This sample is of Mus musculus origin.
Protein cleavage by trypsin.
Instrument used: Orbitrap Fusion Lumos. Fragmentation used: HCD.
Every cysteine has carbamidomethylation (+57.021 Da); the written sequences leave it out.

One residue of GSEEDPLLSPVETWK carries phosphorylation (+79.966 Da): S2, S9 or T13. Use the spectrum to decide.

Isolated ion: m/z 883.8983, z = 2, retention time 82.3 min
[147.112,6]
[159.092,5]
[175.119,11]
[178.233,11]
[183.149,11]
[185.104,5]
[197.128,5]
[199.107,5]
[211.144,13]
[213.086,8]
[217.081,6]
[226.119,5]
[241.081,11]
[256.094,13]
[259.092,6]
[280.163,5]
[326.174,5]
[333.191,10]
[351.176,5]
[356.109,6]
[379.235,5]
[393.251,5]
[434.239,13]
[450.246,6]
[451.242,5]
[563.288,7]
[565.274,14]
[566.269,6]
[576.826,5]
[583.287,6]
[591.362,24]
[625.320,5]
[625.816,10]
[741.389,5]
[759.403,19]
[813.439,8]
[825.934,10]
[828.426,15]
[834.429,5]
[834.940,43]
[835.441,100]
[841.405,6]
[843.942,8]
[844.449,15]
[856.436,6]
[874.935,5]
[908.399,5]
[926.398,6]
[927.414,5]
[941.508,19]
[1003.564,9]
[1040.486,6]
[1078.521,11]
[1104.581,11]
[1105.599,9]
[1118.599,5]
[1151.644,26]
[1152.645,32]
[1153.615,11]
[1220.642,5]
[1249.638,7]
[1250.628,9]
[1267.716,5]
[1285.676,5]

y3 at 434.239, y4 at 563.288 and y6 at 759.403: consistent with S9, not with T13. Judged by b8 at 841.405, y7 at 926.398 and y10 at 1249.638, the fit is to S9 and not to S2. Localized to S9: GSEEDPLLS[Phospho]PVETWK.

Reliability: confident, 99%
Explained peaks: y1 +K at 147.112, y2 +W at 333.191, y3 +T at 434.239, y4 +E at 563.288, y6 +PV at 759.403, y7 +S[Phospho] at 926.398, y10 +PLL at 1249.638, y10^2 at 625.320, b8 at 841.405, y6-H2O at 741.389, y7-H3PO4 at 828.426, y7-H2O at 908.399, y8-H3PO4 at 941.508, y10-H3PO4 at 1151.644, b3-H2O at 256.094, imm W at 159.092, y10-H3PO4 13C at 1152.645